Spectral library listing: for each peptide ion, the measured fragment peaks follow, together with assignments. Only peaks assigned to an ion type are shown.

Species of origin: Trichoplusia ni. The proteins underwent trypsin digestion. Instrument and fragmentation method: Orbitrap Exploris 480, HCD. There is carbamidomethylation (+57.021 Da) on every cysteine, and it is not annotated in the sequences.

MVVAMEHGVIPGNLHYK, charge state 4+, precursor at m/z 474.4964
(129.103, 91) <y1-H2O>
(136.077, 89) <imm(Y)>
(143.119, 100) <internal VA-CO>
(147.114, 39) <y1>
(171.114, 65) <internal VA>
(171.150, 146) <internal VV-CO>
(199.146, 54) <internal VV>
(203.122, 999) <a2>
(231.118, 217) <b2>
(267.111, 45) <internal EH>
(269.127, 60) <internal PGN>
(301.132, 43) <internal HY>
(310.178, 88) <y2>
(407.242, 41) <internal HGVI>
(414.724, 318) <y7 2+>
(447.237, 92) <y3>
(519.270, 137) <internal PGNLH>
(560.325, 47) <y4>
(617.841, 88) <y11 2+>
(674.368, 49) <y5>
(682.336, 101) <internal PGNLHY>
(731.388, 189) <y6>
(783.401, 114) <y14 2+>
(811.420, 40) <y7-NH3>
(828.442, 597) <y7>
(941.530, 56) <y8>
(1097.621, 70) <y10>
Match probability: 0.99

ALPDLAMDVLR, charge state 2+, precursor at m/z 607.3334
(157.135, 590) <a2>
(175.120, 142) <y1>
(185.093, 289) <internal PD-CO>
(185.130, 178) <b2>
(213.088, 999) <internal PD>
(229.120, 21) <internal DL>
(271.178, 23) <y2-NH3>
(288.206, 47) <y2>
(326.173, 357) <internal LPD>
(369.216, 51) <a4>
(379.201, 31) <b4-H2O>
(387.274, 232) <y3>
(397.210, 130) <b4>
(502.302, 228) <y4>
(506.272, 20) <y9-H2O 2+>
(515.277, 466) <y9 2+>
(633.344, 600) <y5>
(643.278, 81) <internal PDLAMD>
(704.381, 940) <y6>
(817.466, 875) <y7>
(915.470, 18) <y8-NH3>
(932.493, 887) <y8>
(1029.547, 765) <y9>
Match probability: 0.99